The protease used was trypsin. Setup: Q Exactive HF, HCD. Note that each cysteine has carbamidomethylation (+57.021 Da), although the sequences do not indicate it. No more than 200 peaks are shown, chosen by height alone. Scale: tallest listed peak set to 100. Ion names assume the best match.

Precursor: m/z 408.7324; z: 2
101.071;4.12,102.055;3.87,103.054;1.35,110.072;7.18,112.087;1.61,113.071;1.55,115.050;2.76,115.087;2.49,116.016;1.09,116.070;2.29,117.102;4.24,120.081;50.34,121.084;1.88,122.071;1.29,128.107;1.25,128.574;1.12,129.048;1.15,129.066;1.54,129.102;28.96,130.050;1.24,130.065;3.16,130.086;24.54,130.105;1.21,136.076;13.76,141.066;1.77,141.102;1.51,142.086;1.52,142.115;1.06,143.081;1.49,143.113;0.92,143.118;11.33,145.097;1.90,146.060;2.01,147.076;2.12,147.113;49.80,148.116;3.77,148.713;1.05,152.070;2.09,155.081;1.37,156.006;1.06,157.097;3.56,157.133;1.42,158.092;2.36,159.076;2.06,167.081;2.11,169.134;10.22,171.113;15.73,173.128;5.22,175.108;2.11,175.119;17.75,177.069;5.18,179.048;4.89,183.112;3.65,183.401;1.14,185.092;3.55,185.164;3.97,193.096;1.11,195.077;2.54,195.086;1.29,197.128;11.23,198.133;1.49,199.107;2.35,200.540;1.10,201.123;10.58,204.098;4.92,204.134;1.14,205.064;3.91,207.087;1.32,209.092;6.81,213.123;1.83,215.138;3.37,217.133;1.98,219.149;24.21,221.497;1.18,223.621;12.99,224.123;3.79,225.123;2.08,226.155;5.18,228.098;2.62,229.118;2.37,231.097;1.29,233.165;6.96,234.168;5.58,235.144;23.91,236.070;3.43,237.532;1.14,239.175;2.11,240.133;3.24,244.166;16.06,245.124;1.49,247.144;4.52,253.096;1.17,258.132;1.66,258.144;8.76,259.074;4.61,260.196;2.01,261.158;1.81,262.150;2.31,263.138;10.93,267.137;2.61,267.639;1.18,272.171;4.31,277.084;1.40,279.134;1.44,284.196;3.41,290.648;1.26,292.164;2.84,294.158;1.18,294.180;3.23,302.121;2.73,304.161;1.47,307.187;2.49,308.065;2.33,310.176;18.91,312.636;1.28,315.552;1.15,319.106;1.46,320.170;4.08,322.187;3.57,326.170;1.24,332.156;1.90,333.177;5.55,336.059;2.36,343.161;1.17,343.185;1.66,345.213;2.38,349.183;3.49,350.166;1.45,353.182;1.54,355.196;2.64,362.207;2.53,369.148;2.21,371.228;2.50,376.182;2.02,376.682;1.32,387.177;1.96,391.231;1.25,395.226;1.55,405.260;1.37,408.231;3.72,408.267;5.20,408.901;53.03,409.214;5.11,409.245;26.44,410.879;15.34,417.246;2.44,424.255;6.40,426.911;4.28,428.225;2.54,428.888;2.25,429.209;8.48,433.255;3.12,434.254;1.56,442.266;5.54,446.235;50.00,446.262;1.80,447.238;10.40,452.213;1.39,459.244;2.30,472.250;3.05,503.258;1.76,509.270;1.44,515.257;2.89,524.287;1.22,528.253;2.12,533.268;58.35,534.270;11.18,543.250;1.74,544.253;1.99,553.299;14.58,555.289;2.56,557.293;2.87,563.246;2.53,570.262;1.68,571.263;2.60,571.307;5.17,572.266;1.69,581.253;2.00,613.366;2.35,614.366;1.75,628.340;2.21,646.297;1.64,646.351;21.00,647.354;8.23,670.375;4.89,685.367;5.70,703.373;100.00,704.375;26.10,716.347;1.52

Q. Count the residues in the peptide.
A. Its length is 8 residues.

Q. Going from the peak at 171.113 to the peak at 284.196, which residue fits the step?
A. The gap is 113.083, which matches leucine or isoleucine (L/I), residue mass 113.084.

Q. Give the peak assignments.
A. 175.119 y1 +R, 262.150 y2 +S, 349.183 y3 +S, 446.235 y4 +P, 223.621 y4^2, 533.268 y5 +S, 267.137 y5^2, 646.351 y6 +L, 703.373 y7 +G, 171.113 b2 +IG, 284.196 b3 +L, 371.228 b4 +S, 158.092 y1-17, 245.124 y2-17, 332.156 y3-17, 428.225 y4-18, 429.209 y4-17, 515.257 y5-18, 258.132 y5-18^2, 628.340 y6-18, 685.367 y7-18, 343.185 y7-18^2, 143.118 a2, 240.133 internal GLS-18, 258.144 internal GLS, 355.196 internal GLSP, 112.087 immonium R-17, 224.123 y4^2 13C, 267.639 y5^2 13C, 447.238 y4 13C, 534.270 y5 13C, 647.354 y6 13C, 704.375 y7 13C

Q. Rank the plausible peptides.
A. IGLSPSSR
Assignment confidence: confident

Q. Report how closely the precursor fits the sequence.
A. The error is +0.2 ppm, given a calculated m/z of 408.7323.